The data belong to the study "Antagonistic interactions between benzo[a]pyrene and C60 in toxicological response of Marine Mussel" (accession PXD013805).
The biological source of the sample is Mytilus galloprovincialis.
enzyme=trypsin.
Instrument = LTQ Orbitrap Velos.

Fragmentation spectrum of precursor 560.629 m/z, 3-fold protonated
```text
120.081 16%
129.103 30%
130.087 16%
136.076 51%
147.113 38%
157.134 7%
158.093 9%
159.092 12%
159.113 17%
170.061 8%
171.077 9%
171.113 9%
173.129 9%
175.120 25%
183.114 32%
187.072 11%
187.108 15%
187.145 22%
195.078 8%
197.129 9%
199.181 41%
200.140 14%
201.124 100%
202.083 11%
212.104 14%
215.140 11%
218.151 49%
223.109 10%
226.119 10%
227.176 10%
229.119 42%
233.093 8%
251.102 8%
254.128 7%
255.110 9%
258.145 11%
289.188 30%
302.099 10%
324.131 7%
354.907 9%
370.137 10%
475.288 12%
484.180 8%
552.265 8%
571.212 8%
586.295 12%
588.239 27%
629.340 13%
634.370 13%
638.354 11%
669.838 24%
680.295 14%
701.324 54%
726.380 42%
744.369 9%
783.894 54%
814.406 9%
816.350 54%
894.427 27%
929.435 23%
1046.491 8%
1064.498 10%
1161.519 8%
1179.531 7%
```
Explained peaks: y1 = 147.113, y2 = 218.151, y3 = 289.188, y5 = 475.288, y6 = 638.354, y12²⁺ = 669.838, y13²⁺ = 726.380, y14²⁺ = 783.894, b2 = 229.119, b7 = 814.406, b8 = 929.435, y1-H2O = 129.103, y1-NH3 = 130.087, y2-H2O = 200.140, a2 = 201.124, SV-CO internal = 159.113, VA internal = 171.113, SV internal = 187.108, SN internal = 202.083, YS-CO internal = 223.109, YS-H2O internal = 233.093, YS internal = 251.102, SVA internal = 258.145, imm Y = 136.076
Top hit: IDLSNRDDIYSVAAK
Match confidence: confident, 99%
Modifications: none
Chemical formula: C72H118N20O26
Monoisotopic mass: 1678.8526 Da
Intensity explained: 52%
Organism: Mytilus galloprovincialis